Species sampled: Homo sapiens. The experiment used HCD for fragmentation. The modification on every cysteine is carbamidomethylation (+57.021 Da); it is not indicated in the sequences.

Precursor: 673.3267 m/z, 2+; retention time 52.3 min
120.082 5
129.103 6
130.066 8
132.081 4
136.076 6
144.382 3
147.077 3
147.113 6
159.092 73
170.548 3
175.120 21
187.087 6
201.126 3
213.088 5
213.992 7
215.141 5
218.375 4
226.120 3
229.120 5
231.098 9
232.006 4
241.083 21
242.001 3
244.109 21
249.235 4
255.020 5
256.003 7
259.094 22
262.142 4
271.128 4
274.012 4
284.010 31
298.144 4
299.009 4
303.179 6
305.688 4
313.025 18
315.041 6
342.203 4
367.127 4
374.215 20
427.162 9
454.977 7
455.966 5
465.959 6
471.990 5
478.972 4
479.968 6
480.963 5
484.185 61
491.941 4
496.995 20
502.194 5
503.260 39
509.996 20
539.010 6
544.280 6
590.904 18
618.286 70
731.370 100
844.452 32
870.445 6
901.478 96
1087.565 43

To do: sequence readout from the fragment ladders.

Neutral precursor mass: 1344.639 Da, from m/z 673.3267 at charge 2+.

Reading the y ions from the C-terminus, with water plus a proton (19.018) as the start:
y1 175.120: +156.102 = R
y2 303.179: +128.059 = Q
y3 374.215: +71.036 = A
y4 503.260: +129.045 = E
y5 618.286: +115.026 = D
y6 731.370: +113.084 = L/I
y7 844.452: +113.082 = L/I
y8 901.478: +57.026 = G
y9 1087.565: +186.087 = W
Delta mass, final y ion to intact peptide (MH+): 258.08 = a mass that would fit E + E

Take a proton (1.007) as the start and read the b series from the N-terminus:
b2 259.094: +258.087 = a mass that would fit E + E
b4 502.194: +243.100 = perhaps D + Q, or E + N, or G + W (order unknown)

Sequence with mass gaps: {258.087}WGLLDEAQR. L = Leu or Ile.

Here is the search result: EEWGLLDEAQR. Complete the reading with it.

258.087 = EE (calculated 258.085)
Total: 1344.631 Da calculated, 1344.639 Da from the precursor.

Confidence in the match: secure
Fragment ions: 175.120 y1 +R, 303.179 y2 +Q, 374.215 y3 +A, 503.260 y4 +E, 618.286 y5 +D, 731.370 y6 +L, 844.452 y7 +L, 901.478 y8 +G, 1087.565 y9 +W, 544.280 y9²⁺, 259.094 b2 +EE, 502.194 b4 +WG, 241.083 b2-H2O, 427.162 b3-H2O, 484.185 b4-H2O, 231.098 a2, 201.126 internal-LD-CO, 229.120 internal-LD, 244.109 internal-WG, 342.203 internal-LLD, 159.092 Imm-W